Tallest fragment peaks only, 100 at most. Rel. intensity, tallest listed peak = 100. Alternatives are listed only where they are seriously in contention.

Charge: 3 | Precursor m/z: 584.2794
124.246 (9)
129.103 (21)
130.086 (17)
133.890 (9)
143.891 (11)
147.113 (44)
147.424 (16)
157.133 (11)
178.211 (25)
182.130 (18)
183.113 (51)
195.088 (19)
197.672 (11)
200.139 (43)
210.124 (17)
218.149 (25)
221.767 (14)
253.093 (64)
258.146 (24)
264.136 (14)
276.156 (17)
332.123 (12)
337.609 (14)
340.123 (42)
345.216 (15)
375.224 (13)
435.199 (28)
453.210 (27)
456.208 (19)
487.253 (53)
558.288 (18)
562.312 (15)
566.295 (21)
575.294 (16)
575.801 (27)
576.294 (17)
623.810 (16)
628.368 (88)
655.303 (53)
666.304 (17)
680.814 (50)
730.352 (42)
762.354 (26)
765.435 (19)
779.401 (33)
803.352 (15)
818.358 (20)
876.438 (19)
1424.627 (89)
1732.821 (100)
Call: QVVDMM[Oxidation]EHHPGVVEK - favoured; else QVVDM[Oxidation]MEHHPGVVEK - outside chance
The peaks do not settle the modification site.
Neutral mass: 1749.816 Da
Peak annotations, taking the likeliest candidate:
m/z 129.10: y1-H2O
m/z 130.09: y1-NH3
m/z 147.11: y1
m/z 200.14: a2
m/z 210.12: b2-H2O
m/z 258.15: y2-H2O
m/z 276.16: y2
m/z 375.22: y3
m/z 628.37: y6
m/z 655.30: y11²⁺
m/z 730.35: y13-CH4SO²⁺
m/z 762.35: y13²⁺
m/z 1424.63: y12

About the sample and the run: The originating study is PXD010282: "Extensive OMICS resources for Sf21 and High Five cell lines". Organisms in this study: Spodoptera frugiperda and Trichoplusia ni. Sample conditions: strain: High Five; material: cells; extract: tryptic peptides, high pH reversed-phase prefractionated; method: MaxQuant Andromeda peak list, HCD FTMS. The enzyme used for digestion was trypsin. The software merged each recognised isotope cluster into one peak at charge 1.